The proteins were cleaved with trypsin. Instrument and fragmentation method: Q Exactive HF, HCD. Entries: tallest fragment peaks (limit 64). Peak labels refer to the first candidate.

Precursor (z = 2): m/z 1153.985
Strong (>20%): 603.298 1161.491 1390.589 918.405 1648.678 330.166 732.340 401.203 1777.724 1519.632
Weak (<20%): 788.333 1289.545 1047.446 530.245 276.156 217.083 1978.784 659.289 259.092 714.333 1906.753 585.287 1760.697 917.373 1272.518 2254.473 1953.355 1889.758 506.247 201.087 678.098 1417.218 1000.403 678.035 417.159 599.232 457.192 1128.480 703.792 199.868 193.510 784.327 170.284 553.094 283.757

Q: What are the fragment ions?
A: y5 (603.298); y10 (1161.491); y12 (1390.589); y8 (918.405); y14 (1648.678); b3 (330.166); y6 (732.340); b4 (401.203); y15 (1777.724); y13 (1519.632); b7 (788.333); y11 (1289.545); y9 (1047.446); b5 (530.245); y2 (276.156); b2 (217.083); b6 (659.289); int. EE (259.092); y6-H2O (714.333); y16 (1906.753); y5-H2O (585.287); y15-NH3 (1760.697); b8 (917.373); y11-NH3 (1272.518); y4 (506.247); int. AE (201.087); b9-H2O (1000.403); int. EEPT (457.192)

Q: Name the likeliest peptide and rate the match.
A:
#1 TDIAEEEETQNEGEEPTEEK	secure